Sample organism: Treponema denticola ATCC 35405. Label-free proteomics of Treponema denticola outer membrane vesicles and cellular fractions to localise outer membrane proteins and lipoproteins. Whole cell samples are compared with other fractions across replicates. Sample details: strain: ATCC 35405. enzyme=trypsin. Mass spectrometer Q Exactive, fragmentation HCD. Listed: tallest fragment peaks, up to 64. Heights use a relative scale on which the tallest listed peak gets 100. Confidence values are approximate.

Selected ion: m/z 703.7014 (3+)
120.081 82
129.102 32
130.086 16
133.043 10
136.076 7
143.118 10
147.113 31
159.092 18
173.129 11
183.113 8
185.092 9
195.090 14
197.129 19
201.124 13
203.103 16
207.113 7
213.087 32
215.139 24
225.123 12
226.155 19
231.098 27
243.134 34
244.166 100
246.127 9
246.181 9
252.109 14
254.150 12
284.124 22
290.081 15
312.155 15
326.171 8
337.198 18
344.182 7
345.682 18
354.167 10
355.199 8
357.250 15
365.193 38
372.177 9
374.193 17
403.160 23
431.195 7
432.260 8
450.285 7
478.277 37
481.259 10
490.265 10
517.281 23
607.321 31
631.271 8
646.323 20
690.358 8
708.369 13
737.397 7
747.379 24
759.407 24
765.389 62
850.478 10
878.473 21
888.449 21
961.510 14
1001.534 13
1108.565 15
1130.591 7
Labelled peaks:
244.166 → y2
765.389 → b8
365.193 → b4
478.277 → b5
243.134 → internal LE
129.102 → y1-H2O
213.087 → internal ET-H2O
147.113 → y1
607.321 → b6
231.098 → internal ET
747.379 → b8-H2O
759.407 → y6
215.139 → internal IT
517.281 → y4
878.473 → b9
888.449 → y7
646.323 → y5
197.129 → internal IT-H2O
226.155 → y2-H2O
337.198 → a4
345.682 → b7-H2O 2+
374.193 → b8-H2O 2+
203.103 → internal ET-CO
130.086 → y1-NH3
290.081 → internal EC[Carbamidomethyl]
1108.565 → b11
357.250 → y3
252.109 → b3
961.510 → b10-H2O
195.090 → b2
708.369 → b7
1001.534 → y8
225.123 → internal LE-H2O
133.043 → imm C(cam)
481.259 → b10-H2O 2+
850.478 → a9
490.265 → b10 2+
354.167 → internal ELE-H2O
372.177 → internal ELE
690.358 → b7-H2O
326.171 → internal LET-H2O
344.182 → internal LET
450.285 → a5
737.397 → a8
Plausible peptides:
- HGGILETGITELELEC[Carbamidomethyl]LPK (0.99)
Calculated monoisotopic mass: 2108.0824 Da; Mass error: +0.0 ppm; Matched intensity: 76%; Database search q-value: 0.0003; Organism: Treponema denticola; Observed mass: 2108.082 Da; Order not shown by the fragments: H1-G2